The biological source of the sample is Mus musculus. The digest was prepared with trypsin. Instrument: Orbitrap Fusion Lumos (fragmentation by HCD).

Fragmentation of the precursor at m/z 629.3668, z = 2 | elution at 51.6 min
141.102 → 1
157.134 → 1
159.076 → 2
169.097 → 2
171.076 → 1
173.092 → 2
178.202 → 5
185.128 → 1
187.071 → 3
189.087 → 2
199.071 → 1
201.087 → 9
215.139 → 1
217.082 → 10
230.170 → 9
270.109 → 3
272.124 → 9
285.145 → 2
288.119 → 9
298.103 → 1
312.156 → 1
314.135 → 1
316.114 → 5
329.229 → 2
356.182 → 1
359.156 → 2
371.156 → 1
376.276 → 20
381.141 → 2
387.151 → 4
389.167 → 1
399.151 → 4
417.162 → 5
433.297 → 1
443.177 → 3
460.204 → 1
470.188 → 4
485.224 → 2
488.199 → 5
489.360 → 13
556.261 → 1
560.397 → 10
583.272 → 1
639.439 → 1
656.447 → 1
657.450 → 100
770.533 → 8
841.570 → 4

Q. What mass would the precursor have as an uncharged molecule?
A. The value is 1256.719 Da, the product of (m/z − 1.00728) and 2.

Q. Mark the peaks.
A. 376.276 y1, 489.360 y2, 560.397 y3, 657.450 y4, 770.533 y5, 841.570 y6, 217.082 b2, 288.119 b3, 417.162 b4, 488.199 b5, 639.439 y4-H2O, 199.071 b2-H2O, 270.109 b3-H2O, 399.151 b4-H2O, 470.188 b5-H2O, 583.272 b6-H2O, 189.087 a2, 389.167 a4, 460.204 a5, 141.102 int PA-CO, 157.134 int AL-CO, 159.076 int DA-CO, 169.097 int PA, 173.092 int AE-CO, 185.128 int AL, 187.071 int DA, 201.087 int AE, 272.124 int AEA, 298.103 int DAE-H2O, 316.114 int DAE, 387.151 int DAEA, 230.170 whole tag

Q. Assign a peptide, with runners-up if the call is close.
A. TDAEALPALK[+229.1629]
Probability correct: 0.99

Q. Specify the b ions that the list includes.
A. b2, b3, b4 and b5.

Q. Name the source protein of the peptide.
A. Bifunctional 3'-phosphoadenosine 5'-phosphosulfate synthase 1 (Papss1, Q60967), residues 249 to 258.

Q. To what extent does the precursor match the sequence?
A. Taking 629.3662 as the calculated m/z, the error equals +0.9 ppm.